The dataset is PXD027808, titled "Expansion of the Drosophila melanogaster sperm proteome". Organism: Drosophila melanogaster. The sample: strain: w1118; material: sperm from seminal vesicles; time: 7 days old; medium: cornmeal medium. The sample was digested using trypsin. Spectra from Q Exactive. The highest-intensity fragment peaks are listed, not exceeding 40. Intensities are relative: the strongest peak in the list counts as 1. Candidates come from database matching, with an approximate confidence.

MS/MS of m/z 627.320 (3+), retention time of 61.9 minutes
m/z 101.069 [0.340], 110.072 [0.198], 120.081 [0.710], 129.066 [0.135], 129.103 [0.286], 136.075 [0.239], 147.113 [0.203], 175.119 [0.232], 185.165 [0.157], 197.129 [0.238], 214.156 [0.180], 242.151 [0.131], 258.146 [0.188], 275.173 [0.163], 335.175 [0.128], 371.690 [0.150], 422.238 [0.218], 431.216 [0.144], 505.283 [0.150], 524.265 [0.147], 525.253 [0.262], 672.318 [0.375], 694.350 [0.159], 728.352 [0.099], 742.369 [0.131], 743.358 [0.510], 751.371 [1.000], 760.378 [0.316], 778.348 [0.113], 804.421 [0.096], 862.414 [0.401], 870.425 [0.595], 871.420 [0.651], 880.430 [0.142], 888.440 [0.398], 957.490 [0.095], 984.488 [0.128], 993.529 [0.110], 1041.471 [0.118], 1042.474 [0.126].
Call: QIYHFAQLQGNSAFQK
Match confidence: high, 99%
Lower-ranked matches: nothing close
Mods: none | Molecular formula: C86H126N24O24 | Theoretical neutral mass: 1878.9377 Da | Intensity explained: 78% | Cleavages seen: 8 of 15 | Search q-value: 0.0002 | Observed mass: 1878.938 Da | Order taken from the database: Q1-I2, Y3-A6, L8-Q9, N11-A13
Interpreted peaks: 110.072: H immonium, 120.081: F immonium, 129.103: y1-H2O, 136.075: Y immonium, 147.113: y1, 214.156: a2, 242.151: b2, 258.146: y2-NH3, 275.173: y2, 371.690: b6-H2O++, 422.238: y3, 431.216: y8-H2O++, 524.265: b4-H2O, 525.253: b4-NH3, 672.318: b5-NH3, 694.350: y6, 742.369: b6-H2O, 743.358: b6-NH3, 751.371: y7, 760.378: b6, 862.414: y8-NH3, 870.425: b7-H2O, 871.420: b7-NH3, 888.440: b7, 984.488: b8-NH3